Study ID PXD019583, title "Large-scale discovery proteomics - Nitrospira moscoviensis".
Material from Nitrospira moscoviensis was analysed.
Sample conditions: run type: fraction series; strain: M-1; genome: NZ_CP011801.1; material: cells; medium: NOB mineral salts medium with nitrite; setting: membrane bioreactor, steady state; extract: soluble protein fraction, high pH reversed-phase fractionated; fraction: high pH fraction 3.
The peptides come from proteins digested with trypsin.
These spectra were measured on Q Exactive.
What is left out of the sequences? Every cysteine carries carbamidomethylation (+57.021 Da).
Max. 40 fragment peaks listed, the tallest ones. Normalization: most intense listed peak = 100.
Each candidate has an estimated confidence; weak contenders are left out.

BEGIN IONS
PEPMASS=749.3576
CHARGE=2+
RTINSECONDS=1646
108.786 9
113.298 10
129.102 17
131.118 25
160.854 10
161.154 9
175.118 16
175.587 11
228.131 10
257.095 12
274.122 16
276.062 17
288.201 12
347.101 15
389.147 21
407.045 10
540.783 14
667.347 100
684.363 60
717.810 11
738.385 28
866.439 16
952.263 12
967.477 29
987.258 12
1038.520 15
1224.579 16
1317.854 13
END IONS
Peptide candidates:
1. LCDAATQAPPGPSGR: high, 99%
Theoretical neutral mass: 1496.7042 Da
Error: -2.4 ppm
Explained intensity: 53%
Bond coverage: 8 of 14
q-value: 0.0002
Protein match: DNA polymerase III subunit delta (holA, A0A0K2GJ29)
Taxon: Nitrospira moscoviensis
Precursor neutral mass: 1496.701 Da
Residues whose order the peaks leave open: L1-C2, P9-G14
Fragment assignments: 667.35 is y7, 967.48 is y10, 738.39 is y8, 389.15 is b3, 276.06 is internal CD, 866.44 is y9, 175.12 is y1, 1224.58 is y13, 274.12 is b2, 347.10 is internal CDA, 1038.52 is y11